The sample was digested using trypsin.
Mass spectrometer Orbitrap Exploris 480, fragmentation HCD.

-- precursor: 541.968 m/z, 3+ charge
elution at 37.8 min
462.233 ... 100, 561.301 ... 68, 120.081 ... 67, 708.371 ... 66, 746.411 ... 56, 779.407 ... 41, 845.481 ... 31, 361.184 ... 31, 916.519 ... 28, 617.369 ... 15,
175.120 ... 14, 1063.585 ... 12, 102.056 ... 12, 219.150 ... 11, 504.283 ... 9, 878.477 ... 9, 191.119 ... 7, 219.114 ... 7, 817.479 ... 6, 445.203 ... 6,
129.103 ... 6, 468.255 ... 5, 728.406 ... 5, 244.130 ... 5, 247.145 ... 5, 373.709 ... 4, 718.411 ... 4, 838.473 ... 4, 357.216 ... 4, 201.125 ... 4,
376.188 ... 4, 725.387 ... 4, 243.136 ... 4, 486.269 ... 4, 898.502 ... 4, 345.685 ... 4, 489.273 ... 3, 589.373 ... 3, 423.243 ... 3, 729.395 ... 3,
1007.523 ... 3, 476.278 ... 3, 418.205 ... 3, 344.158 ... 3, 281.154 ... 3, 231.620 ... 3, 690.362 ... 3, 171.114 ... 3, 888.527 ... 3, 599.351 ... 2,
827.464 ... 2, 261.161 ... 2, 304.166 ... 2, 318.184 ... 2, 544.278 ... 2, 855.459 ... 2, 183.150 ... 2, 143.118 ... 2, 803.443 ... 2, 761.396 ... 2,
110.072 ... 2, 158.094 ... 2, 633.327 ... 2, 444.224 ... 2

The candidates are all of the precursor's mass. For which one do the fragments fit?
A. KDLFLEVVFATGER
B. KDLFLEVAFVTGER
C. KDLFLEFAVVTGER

B, i.e. KDLFLEVAFVTGER.

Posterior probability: 99%
Peaks accounted for:
175.120  y1
304.166  y2
361.184  y3
462.233  y4
231.620  y4^2
561.301  y5
281.154  y5^2
708.371  y6
779.407  y7
878.477  y8
1007.523  y9
244.130  b2
357.216  b3
504.283  b4
617.369  b5
746.411  b6
373.709  b6^2
845.481  b7
423.243  b7^2
916.519  b8
1063.585  b9
725.387  b13^2
158.094  y1-NH3
344.158  y3-NH3
444.224  y4-H2O
445.203  y4-NH3
544.278  y5-NH3
690.362  y6-H2O
345.685  y6-H2O^2
761.396  y7-H2O
486.269  b4-H2O
728.406  b6-H2O
827.464  b7-H2O
898.502  b8-H2O
589.373  a5
817.479  a7
888.527  a8
143.118  int(VA-CO)
171.114  int(VA)
191.119  int(AF-CO)
201.125  int(VT)
219.114  int(AF)
219.150  int(FV-CO)
243.136  int(LE)
247.145  int(FV)
261.161  int(LF)
318.184  int(VAF)
376.188  int(DLF)
489.273  int(DLFL)
102.056  imm E
120.081  imm F